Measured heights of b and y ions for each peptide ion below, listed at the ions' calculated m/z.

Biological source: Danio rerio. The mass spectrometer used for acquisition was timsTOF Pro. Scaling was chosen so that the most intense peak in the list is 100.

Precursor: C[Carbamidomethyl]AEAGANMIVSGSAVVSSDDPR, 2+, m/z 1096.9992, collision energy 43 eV
  489.176 <100> b(5)
  432.155 <68> b(4)
  502.226 <64> y(4)
  1089.517 <61> y(11)
  674.256 <52> b(7)
  805.297 <52> b(8)
  387.199 <51> y(3)
  272.172 <50> y(2)
  1176.549 <47> y(12)
  775.358 <43> y(7)
  918.381 <40> b(9)
  676.290 <38> y(6)
  1017.449 <37> b(10)
  945.464 <36> y(9)
  361.118 <34> b(3)
  232.075 <30> b(2)
  560.213 <24> b(6)
  1275.618 <24> y(13)
  1633.785 <20> y(16)
  874.427 <10> y(8)
  589.258 <9> y(5)
  1161.503 <9> b(12)

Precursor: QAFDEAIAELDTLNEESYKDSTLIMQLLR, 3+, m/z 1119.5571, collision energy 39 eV
  1077.559 <100> y(18)^2
  347.171 <87> b(3)
  846.399 <83> b(8)
  591.241 <73> b(5)
  401.287 <71> y(3)
  1203.553 <71> b(11)
  662.278 <67> b(6)
  529.346 <65> y(4)
  1135.073 <52> y(19)^2
  462.198 <48> b(4)
  660.386 <48> y(5)
  1291.655 <48> y(22)^2
  775.362 <38> b(7)
  975.442 <35> b(9)
  1088.526 <35> b(10)
  659.382 <23> y(11)^2
  886.554 <23> y(7)
  1027.035 <21> y(17)^2
  1191.615 <19> y(20)^2

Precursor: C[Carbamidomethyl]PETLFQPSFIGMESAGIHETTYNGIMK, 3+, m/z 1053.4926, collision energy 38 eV
  876.392 <100> b(7)
  1051.987 <72> b(19)^2
  748.333 <71> b(6)
  387.133 <62> b(3)
  601.265 <55> b(5)
  1451.193 <54> y(26)^2
  976.466 <51> y(18)^2
  1060.477 <51> b(9)
  1056.503 <49> y(9)
  597.285 <46> y(10)^2
  488.181 <45> b(4)
  973.445 <35> b(8)
  1142.043 <35> y(21)^2
  1279.606 <32> y(23)^2
  1193.562 <30> y(10)
  1206.072 <29> y(22)^2
  1336.148 <29> y(24)^2
  258.091 <20> b(2)
  278.153 <17> y(2)
  927.460 <14> y(8)
  1499.720 <13> y(27)^2

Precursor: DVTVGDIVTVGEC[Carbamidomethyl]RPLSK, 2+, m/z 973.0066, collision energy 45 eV
  316.150 <100> b(3)
  444.282 <81> y(4)
  1146.594 <51> y(10)
  600.383 <49> y(5)
  215.103 <46> b(2)
  889.456 <41> y(7)
  472.240 <30> b(5)
  700.351 <30> b(7)
  587.267 <28> b(6)
  1358.746 <28> y(12)
  1245.662 <25> y(11)
  415.219 <24> b(4)
  799.420 <20> b(8)
  946.477 <20> y(8)
  900.467 <19> b(9)
  1530.794 <18> y(14)
  760.413 <17> y(6)
  999.536 <9> b(10)
  1045.546 <8> y(9)

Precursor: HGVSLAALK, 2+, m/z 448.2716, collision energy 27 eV
  636.346 <100> b(7)
  565.309 <69> b(6)
  602.387 <43> y(6)
  381.188 <38> b(4)
  260.197 <36> y(2)
  331.234 <32> y(3)
  494.272 <27> b(5)
  402.271 <25> y(4)
  758.477 <25> y(8)
  515.355 <20> y(5)
  749.430 <20> b(8)
  294.156 <14> b(3)
  701.456 <14> y(7)

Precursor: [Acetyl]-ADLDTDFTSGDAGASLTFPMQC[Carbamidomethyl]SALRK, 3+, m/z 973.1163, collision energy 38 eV
  457.193 <100> b(4)
  545.778 <82> y(9)^2
  998.983 <67> y(19)^2
  1049.506 <66> y(20)^2
  558.241 <54> b(5)
  1180.554 <49> y(22)^2
  955.467 <47> y(18)^2
  820.336 <46> b(7)
  921.384 <46> b(8)
  342.166 <46> b(3)
  673.268 <43> b(6)
  619.313 <42> y(10)^2
  1231.078 <39> y(23)^2
  1123.041 <37> y(21)^2
  1288.591 <32> y(24)^2
  734.398 <29> y(6)
  1090.550 <27> y(9)
  869.442 <23> y(16)^2
  229.082 <23> b(2)
  805.413 <21> y(14)^2
  367.703 <18> y(6)^2
  833.924 <18> y(15)^2
  1345.133 <16> y(25)^2
  431.732 <15> y(7)^2
  769.895 <15> y(13)^2
  416.298 <14> y(3)
  1338.666 <13> y(11)
  303.214 <13> y(2)
  1237.618 <13> y(10)
  926.956 <13> y(17)^2
  497.252 <12> y(8)^2
  1251.501 <12> b(12)
  862.456 <11> y(7)
  669.836 <10> y(11)^2
  1065.437 <10> b(10)
  1379.560 <10> b(14)
  487.335 <9> y(4)
  726.379 <4> y(12)^2
  993.497 <4> y(8)
  1008.416 <4> b(9)
  1180.464 <3> b(11)
  1666.840 <3> y(15)
  574.367 <3> y(5)
  1451.750 <3> y(12)
  1538.782 <3> y(13)

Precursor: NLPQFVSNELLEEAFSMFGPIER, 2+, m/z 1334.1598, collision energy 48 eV
  514.298 <100> y(4)
  600.314 <80> b(5)
  1083.529 <76> y(9)
  849.429 <74> y(7)
  786.414 <70> b(7)
  936.461 <64> y(8)
  453.246 <58> b(4)
  718.388 <53> y(6)
  1029.500 <47> b(9)
  304.162 <39> y(2)
  1142.584 <33> b(10)
  571.320 <30> y(5)
  699.382 <27> b(6)

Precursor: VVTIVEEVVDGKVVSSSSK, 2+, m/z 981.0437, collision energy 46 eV
  512.344 <100> b(5)
  495.241 <94> y(5)
  234.145 <91> y(2)
  878.494 <82> y(9)
  770.429 <75> b(7)
  993.521 <72> y(10)
  413.276 <66> b(4)
  869.498 <65> b(8)
  1553.879 <57> b(15)
  594.309 <54> y(6)
  693.378 <49> y(7)
  641.387 <46> b(6)
  408.209 <45> y(4)
  199.144 <43> b(2)
  1092.589 <43> y(11)
  1367.778 <38> b(13)
  1191.658 <37> y(12)
  321.177 <33> y(3)
  968.566 <22> b(9)
  300.192 <18> b(3)
  1449.743 <18> y(14)
  821.473 <17> y(8)
  1140.615 <15> b(11)
  1320.701 <14> y(13)
  1083.593 <9> b(10)
  1268.710 <7> b(12)

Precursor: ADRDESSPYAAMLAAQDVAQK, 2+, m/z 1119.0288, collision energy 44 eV
  445.277 <100> y(4)
  560.304 <90> y(5)
  759.400 <74> y(7)
  346.208 <71> y(3)
  688.362 <63> y(6)
  1407.621 <62> b(13)
  458.199 <60> b(4)
  343.172 <56> b(3)
  858.359 <49> b(8)
  943.521 <47> y(9)
  830.437 <34> y(8)
  761.306 <32> b(7)
  1294.537 <30> b(12)
  587.242 <19> b(5)
  674.274 <16> b(6)
  1021.422 <15> b(9)
  1163.496 <15> b(11)
  1092.459 <12> b(10)

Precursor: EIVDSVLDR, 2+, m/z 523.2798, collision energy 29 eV
  704.357 <100> y(6)
  589.330 <94> y(5)
  502.298 <88> y(4)
  803.426 <63> y(7)
  403.230 <46> y(3)
  916.510 <28> y(8)

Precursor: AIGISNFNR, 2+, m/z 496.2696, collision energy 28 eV
  637.305 <100> y(5)
  807.411 <85> y(7)
  750.389 <71> y(6)
  242.150 <64> b(3)
  550.273 <53> y(4)
  920.495 <49> y(8)
  436.230 <13> y(3)

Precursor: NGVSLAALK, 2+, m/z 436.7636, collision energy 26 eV
  602.387 <100> y(6)
  402.271 <32> y(4)
  515.355 <18> y(5)
  260.197 <18> y(2)
  331.234 <13> y(3)
  358.172 <12> b(4)
  271.140 <10> b(3)
  701.456 <10> y(7)
  758.477 <9> y(8)
  542.293 <7> b(6)
  613.330 <5> b(7)

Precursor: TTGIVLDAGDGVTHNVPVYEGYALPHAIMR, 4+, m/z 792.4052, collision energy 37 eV
  373.208 <100> b(4)
  260.124 <59> b(3)
  724.392 <51> y(6)
  472.277 <44> b(5)
  306.159 <43> y(2)
  314.173 <40> y(5)^2
  419.243 <38> y(3)
  362.700 <37> y(6)^2
  808.916 <36> y(14)^2
  536.292 <36> y(9)^2
  627.340 <35> y(5)
  629.324 <35> y(11)^2
  203.103 <34> b(2)
  1071.577 <34> y(9)
  1128.598 <34> y(10)
  984.001 <31> y(17)^2
  669.338 <30> b(14)^2
  858.451 <27> y(15)^2
  908.513 <26> y(8)
  1257.641 <26> y(11)
  700.388 <21> b(7)
  771.425 <21> b(8)
  454.760 <19> y(8)^2
  726.360 <19> b(15)^2
  837.476 <18> y(7)
  585.361 <16> b(6)
  1112.570 <15> y(20)^2
  828.446 <14> b(9)
  1034.525 <14> y(18)^2
  490.281 <14> y(4)
  564.803 <13> y(10)^2
  419.242 <10> y(7)^2
  1198.594 <9> y(22)^2
  710.856 <9> y(12)^2
  1234.113 <7> y(23)^2
  943.473 <6> b(10)
  1020.008 <6> b(20)^2

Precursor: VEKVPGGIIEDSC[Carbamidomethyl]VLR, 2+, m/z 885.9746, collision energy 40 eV
  634.334 <100> y(5)
  456.282 <92> b(4)
  991.488 <68> y(8)
  553.334 <61> b(5)
  1218.615 <49> y(11)
  878.404 <47> y(7)
  780.461 <32> b(8)
  357.213 <29> b(3)
  749.361 <14> y(6)
  1022.588 <13> b(10)
  1315.667 <12> y(12)